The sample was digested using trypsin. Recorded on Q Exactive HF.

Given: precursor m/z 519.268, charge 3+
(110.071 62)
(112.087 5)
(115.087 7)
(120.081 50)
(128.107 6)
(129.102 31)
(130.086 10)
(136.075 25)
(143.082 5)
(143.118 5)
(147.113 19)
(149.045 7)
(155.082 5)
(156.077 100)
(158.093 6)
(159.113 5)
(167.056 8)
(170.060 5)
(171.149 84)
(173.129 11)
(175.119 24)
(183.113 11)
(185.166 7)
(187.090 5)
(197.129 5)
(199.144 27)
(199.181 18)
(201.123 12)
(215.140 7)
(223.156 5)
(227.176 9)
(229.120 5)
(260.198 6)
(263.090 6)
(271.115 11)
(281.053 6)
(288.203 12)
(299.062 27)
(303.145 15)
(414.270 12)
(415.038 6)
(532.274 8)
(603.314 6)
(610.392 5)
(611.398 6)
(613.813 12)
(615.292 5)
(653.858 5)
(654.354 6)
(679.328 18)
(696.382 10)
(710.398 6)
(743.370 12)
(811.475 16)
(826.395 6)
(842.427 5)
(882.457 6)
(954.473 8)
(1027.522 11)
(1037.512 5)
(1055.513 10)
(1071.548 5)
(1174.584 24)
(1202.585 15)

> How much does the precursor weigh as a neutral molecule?
That works out to 1554.782 Da: (m/z − 1.00728) × 3.

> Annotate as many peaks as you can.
{"156.077": "y1+ +H", "303.145": "y2+ +F", "615.292": "y5+ +PNT", "613.813": "y10++", "679.328": "y11++ +M", "199.144": "b2+ +VV", "171.149": "a2+", "263.090": "int MM", "532.274": "int MMIR", "110.071": "H immonium", "112.087": "R-NH3 immonium", "120.081": "F immonium"}

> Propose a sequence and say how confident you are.
VVMMIRPNPNTFH 0.99